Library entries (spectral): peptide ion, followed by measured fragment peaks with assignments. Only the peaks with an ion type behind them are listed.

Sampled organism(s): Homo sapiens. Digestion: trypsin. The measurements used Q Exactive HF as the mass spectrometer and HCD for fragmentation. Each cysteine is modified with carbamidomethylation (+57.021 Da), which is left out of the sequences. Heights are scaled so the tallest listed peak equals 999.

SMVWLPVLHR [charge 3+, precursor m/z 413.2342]
(159.092 164) <Imm-W>,(169.134 97) <int PV-CO>,(175.119 300) <y1>,(191.085 542) <a2>,
(197.128 57) <int PV>,(219.080 279) <b2>,(258.160 168) <int VW-CO>,(286.155 351) <int VW>,
(295.154 38) <y2-NH3>,(311.196 146) <y5 2+>,(312.180 77) <y2>,(408.234 36) <y3-NH3>,
(425.264 228) <y3>,(524.331 153) <y4>,(621.382 999) <y5>,(734.463 186) <y6>,
(1150.674 37) <y9>
Match probability: 99%

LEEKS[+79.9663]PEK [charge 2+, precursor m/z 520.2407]
(129.103 719) <y1-H2O>,(130.087 112) <y1-NH3>,(147.113 232) <y1>,(215.140 471) <a2>,
(227.104 63) <int PE>,(243.135 444) <b2>,(258.146 82) <y2-H2O>,(276.157 47) <y2>,
(372.178 69) <b3>,(373.209 256) <y3>,(390.172 88) <y6-H2O 2+>,(414.710 65) <y7-H3PO4 2+>,
(442.231 155) <y4-H3PO4>,(454.693 184) <y7-H2O 2+>,(463.699 61) <y7 2+>,(471.252 999) <prec-H3PO4 2+>,
(569.296 122) <b5-H3PO4>,(570.328 67) <y5-H3PO4>,(668.304 70) <y5>,(699.370 247) <y6-H3PO4>,
(779.338 163) <y6-H2O>,(797.348 203) <y6>,(828.413 154) <y7-H3PO4>,(893.368 62) <b7>,
(908.381 84) <y7-H2O>,(926.390 82) <y7>
Match probability: 99%

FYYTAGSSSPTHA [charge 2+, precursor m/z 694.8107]
(110.071 263) <Imm-H>,(120.081 440) <Imm-F>,(136.076 867) <Imm-Y>,(212.103 162) <int TAG-H2O>,
(227.114 233) <y2>,(230.113 106) <int TAG>,(283.143 999) <a2>,(311.139 408) <b2>,
(328.166 71) <y3>,(336.166 77) <int PTH>,(425.213 264) <y4>,(599.282 88) <y6>,
(725.326 95) <y8-H2O>,(743.330 325) <y8>,(814.366 221) <y9>,(915.417 265) <y10>,
(1078.479 214) <y11>
Match probability: 99%

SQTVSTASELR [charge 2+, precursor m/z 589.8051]
(158.093 140) <y1-NH3>,(175.119 999) <y1>,(216.098 311) <b2>,(288.203 243) <y2>,
(299.135 136) <b3-H2O>,(317.147 68) <b3>,(763.393 352) <y7>,(862.465 136) <y8>,
(963.513 290) <y9>
Match probability: 99%

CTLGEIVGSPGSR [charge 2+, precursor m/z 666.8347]
(133.043 298) <a1>,(175.119 811) <y1>,(234.092 404) <a2>,(244.074 340) <b2-H2O>,
(262.086 999) <b2>,(357.159 294) <b3-H2O>,(416.228 382) <y4>,(560.276 801) <y6>,
(659.349 769) <y7>,(772.431 529) <y8>,(958.490 864) <y10>,(1071.575 444) <y11>
Match probability: 99%